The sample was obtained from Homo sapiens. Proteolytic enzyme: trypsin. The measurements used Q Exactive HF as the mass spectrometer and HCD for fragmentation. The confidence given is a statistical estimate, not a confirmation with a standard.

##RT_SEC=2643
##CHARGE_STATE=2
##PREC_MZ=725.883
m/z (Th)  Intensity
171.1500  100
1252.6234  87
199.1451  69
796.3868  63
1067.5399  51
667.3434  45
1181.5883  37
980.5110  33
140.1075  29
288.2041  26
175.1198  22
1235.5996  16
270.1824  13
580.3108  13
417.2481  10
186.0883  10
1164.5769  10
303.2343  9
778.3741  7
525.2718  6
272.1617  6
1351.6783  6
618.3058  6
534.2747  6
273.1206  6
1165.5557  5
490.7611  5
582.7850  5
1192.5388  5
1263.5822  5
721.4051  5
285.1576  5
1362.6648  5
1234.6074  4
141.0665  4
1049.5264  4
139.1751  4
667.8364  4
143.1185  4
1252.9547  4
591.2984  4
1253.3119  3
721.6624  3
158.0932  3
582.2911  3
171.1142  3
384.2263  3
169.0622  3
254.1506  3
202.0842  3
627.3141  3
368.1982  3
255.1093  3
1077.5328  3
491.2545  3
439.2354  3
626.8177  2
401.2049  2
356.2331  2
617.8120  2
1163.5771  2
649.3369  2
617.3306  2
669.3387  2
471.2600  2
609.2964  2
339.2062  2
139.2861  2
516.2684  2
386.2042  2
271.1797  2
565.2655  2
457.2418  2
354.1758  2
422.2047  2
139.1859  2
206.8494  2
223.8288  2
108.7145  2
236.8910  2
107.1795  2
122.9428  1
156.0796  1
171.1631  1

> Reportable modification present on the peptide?
Yes, it carries propionylation on K6.

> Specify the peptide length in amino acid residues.
12 residues.

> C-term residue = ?
Arginine, written R.

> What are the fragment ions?
- 175.1198: y1 +R
- 288.2041: y2 +L
- 417.2481: y3 +E
- 580.3108: y4 +Y
- 667.3434: y5 +S
- 796.3868: y6 +E
- 980.5110: y7 +K[Propionyl]
- 490.7611: y7²⁺
- 1067.5399: y8 +S
- 534.2747: y8²⁺
- 1181.5883: y9 +N
- 591.2984: y9²⁺
- 1252.6234: y10 +A
- 626.8177: y10²⁺
- 1351.6783: y11 +V
- 199.1451: b2 +VV
- 270.1824: b3 +A
- 384.2263: b4 +N
- 471.2600: b5 +S
- 582.2911: b10²⁺
- 158.0932: y1-NH3
- 271.1797: y2-NH3
- 649.3369: y5-H2O
- 778.3741: y6-H2O
- 1049.5264: y8-H2O
- 525.2718: y8-H2O²⁺
- 582.7850: y9-NH3²⁺
- 1234.6074: y10-H2O
- 1235.5996: y10-NH3
- 617.8120: y10-H2O²⁺
- 618.3058: y10-NH3²⁺
- 667.8364: y11-NH3²⁺
- 171.1500: a2
- 356.2331: a4
- 143.1185: internal-VA-CO
- 171.1142: internal-VA
- 186.0883: internal-AN
- 202.0842: internal-NS
- 254.1506: internal-SK[Propionyl]-H2O
- 255.1093: internal-ANS-H2O
- 272.1617: internal-SK[Propionyl]
- 273.1206: internal-ANS
- 285.1576: internal-VAN
- 386.2042: internal-NSK[Propionyl]
- 401.2049: internal-SK[Propionyl]E
- 457.2418: internal-ANSK[Propionyl]
- 627.3141: y10²⁺ iso1

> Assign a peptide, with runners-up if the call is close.
VVANSK[Propionyl]ESYELR
Reliability: 90%
Close rivals: none in contention

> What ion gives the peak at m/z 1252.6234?
That peak, m/z 1252.6234, is y10: the last 10 residues (ANSKESYELR), charge 1+.

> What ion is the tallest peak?
m/z 171.1500 is assigned as a2, that is, the first 2 residues (VV), charge 1+, minus CO.